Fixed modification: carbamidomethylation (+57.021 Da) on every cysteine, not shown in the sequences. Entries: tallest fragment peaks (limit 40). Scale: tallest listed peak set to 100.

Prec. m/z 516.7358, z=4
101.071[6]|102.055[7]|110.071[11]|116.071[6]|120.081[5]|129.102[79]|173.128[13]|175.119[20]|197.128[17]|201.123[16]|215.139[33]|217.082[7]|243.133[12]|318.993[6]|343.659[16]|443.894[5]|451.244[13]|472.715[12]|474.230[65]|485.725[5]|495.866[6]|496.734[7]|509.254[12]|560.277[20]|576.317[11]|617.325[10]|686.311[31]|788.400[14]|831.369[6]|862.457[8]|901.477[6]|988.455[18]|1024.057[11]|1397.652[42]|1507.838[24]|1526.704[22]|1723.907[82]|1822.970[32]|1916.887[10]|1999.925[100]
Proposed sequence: M(ox)DEFKPEDELKPDPSDR, 90%
Molecular formula: C87H134N22O34S | Calculated mass: 2062.9154 Da | Precursor error: -0.6 ppm | Intensity explained: 28% | Bond coverage: 6 of 16 | Source protein: Cell division protein DamX (damX, Q8X826) | Residues: 1-17 | Taxon: Escherichia coli | Residues whose order the peaks leave open: D2-F4, P6-K11, P12-D13, P14-D16
Explained peaks: y4 = 474.23 | y12 = 1397.65 | y6 = 686.31 | b13-CH4SO = 1526.70 | y1 = 175.12 | y6++ = 343.66 | y13+++ = 509.25 | y16 = 1916.89 | imm. E = 102.06 | imm. F = 120.08

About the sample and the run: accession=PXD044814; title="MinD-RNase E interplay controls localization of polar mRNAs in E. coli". The biological material was derived from Escherichia coli. Experimental condition: strain: chi1488 (minicell-producing); material: minicells (cell poles); extract: anti-GFP pull-down of MS2-GFP-bound RNA, on-bead tryptic digest. Enzyme used for proteolysis: trypsin. Acquisition instrument: Q Exactive Plus. Fragments with a clear isotope pattern were recalculated as singly charged ions.